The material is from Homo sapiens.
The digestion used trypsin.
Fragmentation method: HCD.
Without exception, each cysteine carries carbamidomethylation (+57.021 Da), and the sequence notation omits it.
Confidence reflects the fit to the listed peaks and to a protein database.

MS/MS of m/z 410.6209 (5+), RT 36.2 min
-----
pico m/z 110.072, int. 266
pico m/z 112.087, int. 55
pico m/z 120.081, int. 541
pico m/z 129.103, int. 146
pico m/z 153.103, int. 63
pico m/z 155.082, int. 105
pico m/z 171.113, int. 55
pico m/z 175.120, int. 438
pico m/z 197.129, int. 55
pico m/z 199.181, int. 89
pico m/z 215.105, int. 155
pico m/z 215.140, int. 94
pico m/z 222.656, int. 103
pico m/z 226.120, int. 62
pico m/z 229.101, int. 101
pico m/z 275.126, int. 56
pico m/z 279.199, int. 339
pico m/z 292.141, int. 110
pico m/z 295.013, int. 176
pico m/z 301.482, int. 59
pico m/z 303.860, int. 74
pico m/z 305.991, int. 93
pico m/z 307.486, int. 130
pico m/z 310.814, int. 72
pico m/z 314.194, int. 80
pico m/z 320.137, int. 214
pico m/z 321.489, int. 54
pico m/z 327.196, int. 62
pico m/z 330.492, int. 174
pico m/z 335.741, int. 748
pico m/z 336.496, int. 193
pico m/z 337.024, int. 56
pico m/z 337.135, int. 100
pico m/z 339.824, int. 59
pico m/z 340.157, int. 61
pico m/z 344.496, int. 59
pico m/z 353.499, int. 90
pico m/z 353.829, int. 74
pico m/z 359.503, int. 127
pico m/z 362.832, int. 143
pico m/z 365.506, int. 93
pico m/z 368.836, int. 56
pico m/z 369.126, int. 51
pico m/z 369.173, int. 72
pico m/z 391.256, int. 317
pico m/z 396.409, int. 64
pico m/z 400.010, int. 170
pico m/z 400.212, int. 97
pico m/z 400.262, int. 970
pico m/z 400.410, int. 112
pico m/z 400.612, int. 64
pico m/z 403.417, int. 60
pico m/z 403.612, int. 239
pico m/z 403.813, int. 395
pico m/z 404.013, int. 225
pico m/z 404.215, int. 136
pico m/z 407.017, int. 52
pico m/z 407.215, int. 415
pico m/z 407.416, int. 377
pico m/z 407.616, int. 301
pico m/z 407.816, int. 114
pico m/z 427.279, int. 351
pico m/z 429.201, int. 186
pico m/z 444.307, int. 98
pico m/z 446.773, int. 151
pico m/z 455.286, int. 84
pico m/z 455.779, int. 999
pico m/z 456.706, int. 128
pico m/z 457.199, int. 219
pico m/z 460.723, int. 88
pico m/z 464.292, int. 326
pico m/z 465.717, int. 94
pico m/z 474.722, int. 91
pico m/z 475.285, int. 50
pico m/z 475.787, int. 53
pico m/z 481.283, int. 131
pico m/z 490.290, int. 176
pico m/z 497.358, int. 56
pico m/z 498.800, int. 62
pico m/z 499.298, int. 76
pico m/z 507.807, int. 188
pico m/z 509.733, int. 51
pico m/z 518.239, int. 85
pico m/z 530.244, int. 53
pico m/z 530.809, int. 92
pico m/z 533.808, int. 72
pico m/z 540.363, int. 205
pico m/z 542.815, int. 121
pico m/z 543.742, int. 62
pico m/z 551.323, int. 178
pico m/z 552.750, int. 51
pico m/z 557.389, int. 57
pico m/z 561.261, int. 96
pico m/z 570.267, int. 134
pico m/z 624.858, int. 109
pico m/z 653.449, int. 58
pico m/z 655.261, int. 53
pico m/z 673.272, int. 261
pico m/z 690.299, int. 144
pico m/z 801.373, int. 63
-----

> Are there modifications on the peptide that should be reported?
Yes, cyclisation to pyroglutamate on the N-terminus.

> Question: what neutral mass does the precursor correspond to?
In daltons, 2048.068, from (m/z − 1.00728) × 5.

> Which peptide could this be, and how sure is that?
[Gln->pyro-Glu]-QAHHTDKFSSQELILRR
Posterior probability: 99%
Close rivals: n/a

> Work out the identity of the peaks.
110.07 is Imm-H, 112.09 is Imm-R-NH3, 120.08 is Imm-F, 155.08 is a2, 175.12 is y1, 222.66 is y3(2+), 229.10 is b4(2+), 275.13 is HH internal, 279.20 is y4(2+), 292.14 is a3, 314.19 is y2-NH3, 320.14 is b3, 335.74 is y5(2+), 337.14 is b6(2+), 391.26 is y6-H2O(2+), 400.26 is y6(2+), 407.02 is prec-H2O(5+), 407.22 is prec-NH3(5+), 407.42 is prec-NH3(5+)+i, 407.62 is prec-NH3(5+)+2i, 407.82 is prec-NH3(5+)+3i, 427.28 is y3-NH3, 429.20 is a4, 444.31 is y3, 455.29 is y7-H2O(2+), 455.78 is y7-NH3(2+), 457.20 is b4, 464.29 is y7(2+), 465.72 is b8-H2O(2+), 474.72 is b8(2+), 498.80 is y8-H2O(2+), 499.30 is y8-NH3(2+), 507.81 is y8(2+), 518.24 is b9(2+), 540.36 is y4-NH3, 542.82 is y9-NH3(2+), 551.32 is y9(2+), 552.75 is b10-H2O(2+), 557.39 is y4, 624.86 is y10(2+), 653.45 is y5-NH3, 655.26 is b6-H2O, 673.27 is b6, 690.30 is b12(2+), 801.37 is b7